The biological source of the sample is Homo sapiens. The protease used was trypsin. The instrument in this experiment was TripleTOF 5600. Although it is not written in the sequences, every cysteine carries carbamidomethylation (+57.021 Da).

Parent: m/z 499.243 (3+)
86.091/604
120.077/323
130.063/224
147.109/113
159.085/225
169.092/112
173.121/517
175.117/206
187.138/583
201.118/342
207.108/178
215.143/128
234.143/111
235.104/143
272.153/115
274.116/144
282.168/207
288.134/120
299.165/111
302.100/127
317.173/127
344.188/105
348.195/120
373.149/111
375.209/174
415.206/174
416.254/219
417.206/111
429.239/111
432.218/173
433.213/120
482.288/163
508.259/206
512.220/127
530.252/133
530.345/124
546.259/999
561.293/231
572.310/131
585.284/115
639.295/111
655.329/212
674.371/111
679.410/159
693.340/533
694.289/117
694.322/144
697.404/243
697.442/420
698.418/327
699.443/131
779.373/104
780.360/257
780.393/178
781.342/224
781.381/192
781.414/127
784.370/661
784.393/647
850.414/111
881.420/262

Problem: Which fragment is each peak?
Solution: 175.12 (y1 +R), 432.22 (y3 +QE), 546.26 (y4 +N), 693.34 (y5 +F), 780.36 (y6 +S), 881.42 (y7 +T), 429.24 (b4), 639.30 (y10-H2O^2)

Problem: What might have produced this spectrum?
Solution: SILDWTSFNQER - 0.99

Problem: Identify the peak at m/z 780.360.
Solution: At m/z 780.360: y6, corresponding to the last 6 residues (SFNQER), charge 1+.

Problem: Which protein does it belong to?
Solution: Alpha-galactosidase A (GLA, P06280), residues 241 to 252.

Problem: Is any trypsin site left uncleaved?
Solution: None.

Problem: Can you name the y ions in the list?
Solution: y1, y3, y4, y5, y6 and y7.